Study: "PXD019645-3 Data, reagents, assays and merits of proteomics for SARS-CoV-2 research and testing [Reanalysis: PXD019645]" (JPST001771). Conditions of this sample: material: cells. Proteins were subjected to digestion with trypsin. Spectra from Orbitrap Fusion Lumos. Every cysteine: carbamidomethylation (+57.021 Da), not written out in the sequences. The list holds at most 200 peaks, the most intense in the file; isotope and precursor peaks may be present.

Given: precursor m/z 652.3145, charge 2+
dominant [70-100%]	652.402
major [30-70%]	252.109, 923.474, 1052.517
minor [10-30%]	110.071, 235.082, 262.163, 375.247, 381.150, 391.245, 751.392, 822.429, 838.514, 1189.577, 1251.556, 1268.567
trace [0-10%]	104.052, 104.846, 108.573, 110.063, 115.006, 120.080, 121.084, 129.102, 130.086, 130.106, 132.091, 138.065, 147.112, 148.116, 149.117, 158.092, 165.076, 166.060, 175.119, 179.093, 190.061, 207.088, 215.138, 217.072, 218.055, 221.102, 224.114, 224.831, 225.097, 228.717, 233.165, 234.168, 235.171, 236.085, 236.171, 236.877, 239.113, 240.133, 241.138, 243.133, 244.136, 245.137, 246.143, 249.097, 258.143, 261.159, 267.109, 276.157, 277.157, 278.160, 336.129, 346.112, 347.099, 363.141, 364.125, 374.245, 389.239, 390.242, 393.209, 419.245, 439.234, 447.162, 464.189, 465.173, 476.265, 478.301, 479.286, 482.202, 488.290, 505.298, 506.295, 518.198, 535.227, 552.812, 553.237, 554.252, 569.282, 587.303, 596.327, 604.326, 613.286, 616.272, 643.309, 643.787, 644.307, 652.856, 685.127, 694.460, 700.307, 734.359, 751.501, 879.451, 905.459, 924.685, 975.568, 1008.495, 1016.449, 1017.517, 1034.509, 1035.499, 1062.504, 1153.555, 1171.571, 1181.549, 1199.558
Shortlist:
1) NHETAFQGMLR 0.99
Modified residues: none
Formula: C55H86N18O17S
Calculated monoisotopic mass: 1302.6139 Da
Mass error: +0.4 ppm
Share of listed intensity explained: 49%
Bond coverage: 9 of 10
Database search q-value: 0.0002
Order not fixed by the main ion series: M9-L10
Explained peaks:
* 175.119 = y1+
* 419.245 = y3+
* 476.265 = y4+
* 604.326 = y5+
* 751.392 = y6+
* 822.429 = y7+
* 923.474 = y8+
* 1052.517 = y9+
* 1189.577 = y10+
* 252.109 = b2+
* 381.150 = b3+
* 482.202 = b4+
* 553.237 = b5+
* 700.307 = b6+
* 158.092 = y1-NH3+
* 587.303 = y5-NH3+
* 734.359 = y6-NH3+
* 905.459 = y8-H2O+
* 1034.509 = y9-H2O+
* 1035.499 = y9-NH3+
* 1171.571 = y10-H2O+
* 235.082 = b2-NH3+
* 363.141 = b3-H2O+
* 364.125 = b3-NH3+
* 464.189 = b4-H2O+
* 465.173 = b4-NH3+
* 535.227 = b5-H2O+
* 224.114 = a2+
* 643.309 = parent-H2O++
* 239.113 = HE-CO internal
* 249.097 = HE-H2O internal
* 267.109 = HE internal
* 104.052 = immonium M
* 110.071 = immonium H
* 120.080 = immonium F
* 236.085 = b2-NH3+ iso1